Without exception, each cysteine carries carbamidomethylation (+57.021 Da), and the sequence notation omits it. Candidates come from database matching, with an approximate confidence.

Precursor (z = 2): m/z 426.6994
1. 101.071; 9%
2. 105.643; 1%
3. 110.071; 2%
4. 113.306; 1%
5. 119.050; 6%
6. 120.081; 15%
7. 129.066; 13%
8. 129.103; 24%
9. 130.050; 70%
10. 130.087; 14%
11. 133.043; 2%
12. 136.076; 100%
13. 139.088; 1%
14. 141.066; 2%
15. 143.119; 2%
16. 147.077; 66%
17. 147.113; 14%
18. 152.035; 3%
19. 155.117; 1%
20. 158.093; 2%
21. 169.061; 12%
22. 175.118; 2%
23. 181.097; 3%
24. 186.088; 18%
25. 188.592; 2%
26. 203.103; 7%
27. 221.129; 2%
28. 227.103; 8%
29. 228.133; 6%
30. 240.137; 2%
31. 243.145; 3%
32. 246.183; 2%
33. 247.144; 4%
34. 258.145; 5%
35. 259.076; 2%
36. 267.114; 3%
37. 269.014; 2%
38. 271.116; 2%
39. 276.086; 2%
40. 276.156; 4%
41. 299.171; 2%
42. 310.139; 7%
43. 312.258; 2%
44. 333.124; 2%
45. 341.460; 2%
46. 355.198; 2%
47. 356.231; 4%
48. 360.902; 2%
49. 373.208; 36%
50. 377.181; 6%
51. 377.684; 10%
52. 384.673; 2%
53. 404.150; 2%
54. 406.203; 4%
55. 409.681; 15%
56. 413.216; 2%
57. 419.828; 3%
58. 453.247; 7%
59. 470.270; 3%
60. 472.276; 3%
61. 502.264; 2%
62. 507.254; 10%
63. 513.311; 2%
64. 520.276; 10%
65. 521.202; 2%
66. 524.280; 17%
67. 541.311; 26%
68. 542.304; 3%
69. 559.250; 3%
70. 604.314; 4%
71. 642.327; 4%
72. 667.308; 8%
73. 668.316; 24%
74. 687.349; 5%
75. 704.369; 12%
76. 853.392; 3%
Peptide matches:
* GQM[+15.9949]FPEK	99%
Mass error: -0.6 ppm
Intensity explained: 26%
Bonds covered: 5 of 6
Protein match: Dynein, axonemal, heavy chain 3, isoform D (Dnah3, Q9VZ77)
Protein positions: 2218-2224
Neutral mass: 851.384 Da
Fragment annotation: 101.071 -> imm Q | 120.081 -> imm F | 129.103 -> y(1)-H2O | 130.087 -> y(1)-NH3 | 147.113 -> y(1) | 158.093 -> a(2) | 169.061 -> b(2)-NH3 | 186.088 -> b(2) | 258.145 -> y(2)-H2O | 276.156 -> y(2) | 333.124 -> b(3) | 355.198 -> y(3)-H2O | 373.208 -> y(3) | 502.264 -> y(4)-H2O | 520.276 -> y(4) | 521.202 -> internal M[+15.9949]FPE | 667.308 -> y(5)
Likely interfering peptide: KNLNAYQ (2+, m/z 425.72): 147.077 -> y(1) | 243.145 -> b(2) | 310.139 -> y(2) | 356.231 -> b(3) | 470.270 -> b(4) | 541.311 -> b(5) | 704.369 -> b(6)

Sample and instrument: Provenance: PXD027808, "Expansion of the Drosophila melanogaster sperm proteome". The sample was sourced from Drosophila melanogaster. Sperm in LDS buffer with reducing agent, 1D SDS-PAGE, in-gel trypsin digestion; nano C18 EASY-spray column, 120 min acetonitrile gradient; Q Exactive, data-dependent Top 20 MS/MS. The sample: strain: w1118; material: sperm from seminal vesicles; time: 7 days old; medium: cornmeal medium. The digest was prepared with trypsin. The measurements were made on Q Exactive.